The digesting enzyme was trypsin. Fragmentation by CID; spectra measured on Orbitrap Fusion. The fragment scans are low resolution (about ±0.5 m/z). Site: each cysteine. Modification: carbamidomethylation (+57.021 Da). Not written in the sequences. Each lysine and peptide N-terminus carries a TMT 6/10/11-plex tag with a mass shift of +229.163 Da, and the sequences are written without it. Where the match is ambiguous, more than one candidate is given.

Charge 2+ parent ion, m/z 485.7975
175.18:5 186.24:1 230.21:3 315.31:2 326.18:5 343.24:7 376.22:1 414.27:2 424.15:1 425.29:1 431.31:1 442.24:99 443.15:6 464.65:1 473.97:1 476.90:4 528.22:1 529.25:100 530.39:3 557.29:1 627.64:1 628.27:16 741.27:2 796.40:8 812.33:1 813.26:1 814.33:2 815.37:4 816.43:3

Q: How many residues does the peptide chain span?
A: 7 residues in total.

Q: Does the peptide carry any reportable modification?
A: Modifications to report: none.

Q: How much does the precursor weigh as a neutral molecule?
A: With 1.00728 as the proton mass, (m/z − 1.00728) × 2 = 969.580 Da.

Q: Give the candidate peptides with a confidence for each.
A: LADLPGR
Estimated confidence: 0.95

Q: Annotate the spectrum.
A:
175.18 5 y1
186.24 1 unassigned
230.21 3 unassigned
315.31 2 unassigned
326.18 5 unassigned
343.24 7 b1
376.22 1 unassigned
414.27 2 b2
424.15 1 unassigned
425.29 1 unassigned
431.31 1 unassigned
442.24 99 y4
443.15 6 y4 13C
464.65 1 unassigned
473.97 1 unassigned
476.90 4 prec-18^2+
528.22 1 unassigned
529.25 100 b3
530.39 3 b3 13C
557.29 1 unassigned
627.64 1 unassigned
628.27 16 y6
741.27 2 unassigned
796.40 8 b6
812.33 1 unassigned
813.26 1 unassigned
814.33 2 unassigned
815.37 4 unassigned
816.43 3 unassigned